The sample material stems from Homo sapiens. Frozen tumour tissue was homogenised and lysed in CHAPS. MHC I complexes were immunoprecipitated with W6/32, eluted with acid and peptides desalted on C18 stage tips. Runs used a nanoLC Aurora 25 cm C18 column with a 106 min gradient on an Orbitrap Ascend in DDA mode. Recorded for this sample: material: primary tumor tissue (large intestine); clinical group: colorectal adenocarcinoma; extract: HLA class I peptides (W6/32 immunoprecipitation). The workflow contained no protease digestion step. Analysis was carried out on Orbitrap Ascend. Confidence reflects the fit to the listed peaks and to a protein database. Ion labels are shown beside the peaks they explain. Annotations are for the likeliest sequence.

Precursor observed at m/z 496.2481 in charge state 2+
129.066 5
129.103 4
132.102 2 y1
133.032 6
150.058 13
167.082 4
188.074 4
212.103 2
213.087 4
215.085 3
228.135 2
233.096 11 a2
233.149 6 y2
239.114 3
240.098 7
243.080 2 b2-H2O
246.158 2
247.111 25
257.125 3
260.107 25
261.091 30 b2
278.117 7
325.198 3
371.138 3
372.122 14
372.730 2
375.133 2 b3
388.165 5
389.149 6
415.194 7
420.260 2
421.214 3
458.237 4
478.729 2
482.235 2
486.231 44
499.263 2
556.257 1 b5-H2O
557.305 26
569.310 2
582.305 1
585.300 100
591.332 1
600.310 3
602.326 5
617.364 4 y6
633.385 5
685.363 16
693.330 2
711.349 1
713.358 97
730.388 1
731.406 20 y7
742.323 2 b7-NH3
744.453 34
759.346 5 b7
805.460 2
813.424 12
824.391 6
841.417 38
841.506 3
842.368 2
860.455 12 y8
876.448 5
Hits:
1. MENKAGQTL [0.90]
Molecular formula: C40H70N12O15S; Intensity explained: 14%; Bond coverage: 5 of 8; Protein: UBAP1-MVB12-associated (UMA)-domain containing protein 1 (UMAD1, C9J7I0); Species: Homo sapiens; Precursor neutral mass: 990.482 Da; Residues whose order the peaks leave open: K4-Q7
Likely interfering peptide: REEAVQQM (2+), giving y1 150.06, y2 278.12, b3 415.19, b4 486.23, b5 585.30, b6 713.36, b7 841.42